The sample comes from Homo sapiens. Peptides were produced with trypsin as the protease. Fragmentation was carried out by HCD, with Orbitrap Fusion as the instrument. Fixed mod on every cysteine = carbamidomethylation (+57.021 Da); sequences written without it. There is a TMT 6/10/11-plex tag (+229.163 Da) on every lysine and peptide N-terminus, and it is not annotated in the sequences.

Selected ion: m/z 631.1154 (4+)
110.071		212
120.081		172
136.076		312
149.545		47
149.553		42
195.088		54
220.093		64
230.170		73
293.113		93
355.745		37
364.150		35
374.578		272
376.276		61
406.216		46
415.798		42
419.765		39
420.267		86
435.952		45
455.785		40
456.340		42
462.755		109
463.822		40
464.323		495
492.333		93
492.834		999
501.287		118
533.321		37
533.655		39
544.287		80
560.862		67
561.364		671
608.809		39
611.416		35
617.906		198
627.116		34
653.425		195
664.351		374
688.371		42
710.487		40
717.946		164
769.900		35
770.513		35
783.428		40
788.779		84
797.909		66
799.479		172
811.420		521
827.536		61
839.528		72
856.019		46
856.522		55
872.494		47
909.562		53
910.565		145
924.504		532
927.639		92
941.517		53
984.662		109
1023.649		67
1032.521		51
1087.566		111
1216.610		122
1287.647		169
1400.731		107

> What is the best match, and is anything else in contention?
DGVYFLYEALHGPPKK
Estimated probability: 99%

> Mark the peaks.
imm. H (110.07) | imm. F (120.08) | imm. Y (136.08) | HG internal (195.09) | whole tag (230.17) | YE internal (293.11) | YEA internal (364.15) | y6+++ (374.58) | y1+ (376.28) | y3++ (415.80) | y8+++ (435.95) | y4++ (464.32) | y5++ (492.83) | b3+ (501.29) | y10+++ (533.32) | y10+++ M+1 (533.66) | y6++ (561.36) | y7++ (617.91) | y8++ (653.43) | b4+ (664.35) | y9++ (717.95) | a5+ (783.43) | b12++ (797.91) | y10++ (799.48) | b5+ (811.42) | y11++ (856.02) | y11++ M+1 (856.52) | b6+ (924.50) | y4+ (927.64) | y5+ (984.66) | b7+ (1087.57) | b8+ (1216.61) | b9+ (1287.65) | b10+ (1400.73)

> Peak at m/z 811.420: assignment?
What appears at m/z 811.420 is b5+, namely the first 5 residues (DGVYF), charge 1+.

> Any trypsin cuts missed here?
1 in total, after K15.

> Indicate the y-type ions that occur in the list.
y1, y3, y4, y5, y6, y7, y8, y9, y10 and y11.

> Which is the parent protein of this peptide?
Adenylosuccinate synthetase isozyme 2 (ADSS2, P30520), residues 233 to 248.